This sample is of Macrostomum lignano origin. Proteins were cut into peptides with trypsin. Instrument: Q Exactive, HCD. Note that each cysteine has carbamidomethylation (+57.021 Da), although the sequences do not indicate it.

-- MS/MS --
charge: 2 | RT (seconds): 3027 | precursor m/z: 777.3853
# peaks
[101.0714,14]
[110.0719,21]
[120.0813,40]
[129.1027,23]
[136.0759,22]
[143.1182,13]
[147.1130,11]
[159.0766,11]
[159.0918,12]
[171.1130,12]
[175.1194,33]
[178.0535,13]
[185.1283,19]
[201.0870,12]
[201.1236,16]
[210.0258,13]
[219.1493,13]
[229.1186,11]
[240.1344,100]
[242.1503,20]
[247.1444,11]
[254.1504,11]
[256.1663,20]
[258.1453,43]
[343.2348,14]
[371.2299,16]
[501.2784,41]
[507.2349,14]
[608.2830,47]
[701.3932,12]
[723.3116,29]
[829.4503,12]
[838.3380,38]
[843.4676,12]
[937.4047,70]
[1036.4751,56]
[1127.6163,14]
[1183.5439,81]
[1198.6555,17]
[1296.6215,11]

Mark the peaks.
175.1194 is y1 +R, 507.2349 is y5, 608.2830 is y6 +T, 723.3116 is y7 +D, 838.3380 is y8 +D, 937.4047 is y9 +V, 1036.4751 is y10 +V, 1183.5439 is y11 +F, 1296.6215 is y12 +I, 258.1453 is b3 +GSL, 371.2299 is b4 +I, 240.1344 is b3-18, 343.2348 is a4, 159.0766 is int. TG, 201.1236 is int. SL, 219.1493 is int. FV-28, 247.1444 is int. FV, 120.0813 is Imm-F

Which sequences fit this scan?
GSLIFVVDDTGSMGR
Est. probability: 99%

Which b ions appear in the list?
b3 and b4.